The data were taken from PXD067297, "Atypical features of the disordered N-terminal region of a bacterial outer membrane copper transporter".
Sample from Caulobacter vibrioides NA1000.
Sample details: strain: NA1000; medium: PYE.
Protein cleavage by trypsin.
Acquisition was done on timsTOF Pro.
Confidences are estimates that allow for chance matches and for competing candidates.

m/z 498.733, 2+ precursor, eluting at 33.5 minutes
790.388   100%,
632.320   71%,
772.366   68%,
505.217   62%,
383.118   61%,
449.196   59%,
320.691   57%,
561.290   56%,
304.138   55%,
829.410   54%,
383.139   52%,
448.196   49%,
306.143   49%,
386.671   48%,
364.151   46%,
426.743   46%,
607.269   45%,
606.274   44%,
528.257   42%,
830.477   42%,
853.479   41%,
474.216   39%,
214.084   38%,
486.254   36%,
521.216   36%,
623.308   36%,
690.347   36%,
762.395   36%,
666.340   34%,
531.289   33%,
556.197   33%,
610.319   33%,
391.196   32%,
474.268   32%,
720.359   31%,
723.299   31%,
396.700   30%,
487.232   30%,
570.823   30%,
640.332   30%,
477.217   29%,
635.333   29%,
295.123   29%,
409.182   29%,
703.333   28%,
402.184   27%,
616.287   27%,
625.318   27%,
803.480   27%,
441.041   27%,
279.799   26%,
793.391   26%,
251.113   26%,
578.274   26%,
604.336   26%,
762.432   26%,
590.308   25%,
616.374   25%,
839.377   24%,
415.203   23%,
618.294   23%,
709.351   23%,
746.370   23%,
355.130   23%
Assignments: b(3) = 306.143, y(4) = 391.196, y(5) = 528.257, b(5) = 606.274, b(7)-H2O = 772.366, b(7) = 790.388
Top candidate: TGFYHIAMG, uncertain